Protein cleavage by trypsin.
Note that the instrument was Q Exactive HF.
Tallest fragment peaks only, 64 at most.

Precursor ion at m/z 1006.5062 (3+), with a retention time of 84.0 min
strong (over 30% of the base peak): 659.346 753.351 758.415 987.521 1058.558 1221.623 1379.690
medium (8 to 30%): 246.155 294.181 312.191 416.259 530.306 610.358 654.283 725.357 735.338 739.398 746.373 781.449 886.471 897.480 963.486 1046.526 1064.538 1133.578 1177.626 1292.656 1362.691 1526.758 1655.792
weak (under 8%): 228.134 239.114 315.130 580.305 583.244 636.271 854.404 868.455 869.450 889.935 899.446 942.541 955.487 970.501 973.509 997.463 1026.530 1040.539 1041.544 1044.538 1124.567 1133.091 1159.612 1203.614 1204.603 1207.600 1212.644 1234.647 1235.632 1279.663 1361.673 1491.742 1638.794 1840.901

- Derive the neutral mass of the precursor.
  3016.497 Da, found by subtracting 1.00728 from the m/z and multiplying the difference by 3.

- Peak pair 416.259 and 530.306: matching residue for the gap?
  The difference is 114.047, which corresponds to asparagine (N), residue mass 114.043.

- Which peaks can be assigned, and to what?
  246.155 (y2), 416.259 (y4), 530.306 (y5), 659.346 (y6), 758.415 (y7), 886.471 (y8), 987.521 (y9), 1058.558 (y10), 1221.623 (y11), 1292.656 (y12), 1379.690 (y13), 1526.758 (y14), 1655.792 (y15), 1840.901 (y17), 1133.091 (y21^2+), 239.114 (b2), 583.244 (b5), 654.283 (b6), 753.351 (b7), 963.486 (b9), 1064.538 (b10), 1177.626 (b11), 1234.647 (b12), 1362.691 (b13), 1491.742 (b14), 746.373 (b14^2+), 1638.794 (b15), 868.455 (y8-H2O), 869.450 (y8-NH3), 970.501 (y9-NH3), 1040.539 (y10-H2O), 1041.544 (y10-NH3), 1203.614 (y11-H2O), 1204.603 (y11-NH3), 1361.673 (y13-H2O), 1124.567 (y21-NH3^2+), 636.271 (b6-H2O), 735.338 (b7-H2O), 1046.526 (b10-H2O), 1159.612 (b11-H2O), 580.305 (b11-H2O^2+), 889.935 (b17-H2O^2+), 725.357 (a7), 228.134 (internal QV), 294.181 (internal PLT-H2O), 312.191 (internal PLT), 315.130 (internal QDA), 610.358 (internal PLTLGQ)

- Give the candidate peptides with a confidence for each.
  THTQDAVPLTLGQEFSAYATQVENGIAR
Confidence: 0.99
Not ruled out: -